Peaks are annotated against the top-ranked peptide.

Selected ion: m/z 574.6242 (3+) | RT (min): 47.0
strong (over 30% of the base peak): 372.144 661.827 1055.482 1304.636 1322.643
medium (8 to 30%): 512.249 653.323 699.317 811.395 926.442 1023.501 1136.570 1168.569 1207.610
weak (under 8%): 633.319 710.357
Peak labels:
ion	m/z
b9	1023.50
b9²⁺	512.25
b10 +I	1136.57
b11 +A	1207.61
b12 +D	1322.64
b12²⁺	661.83
b13²⁺ +P	710.36
b12-H2O	1304.64
Possible sequences: {"GPIENLFDHIADPVAN": "35%", "GPIENLFDHLADPVAN": "35%"}
These differ only by I and L, which have the same mass.

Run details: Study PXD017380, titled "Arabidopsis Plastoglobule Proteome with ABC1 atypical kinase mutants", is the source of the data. This sample is of Arabidopsis thaliana origin. Sample conditions: strain: Col-0; time: 2.5 weeks growth; medium: soil, 16 hour photoperiod. Digestion: trypsin. Measured on Q Exactive.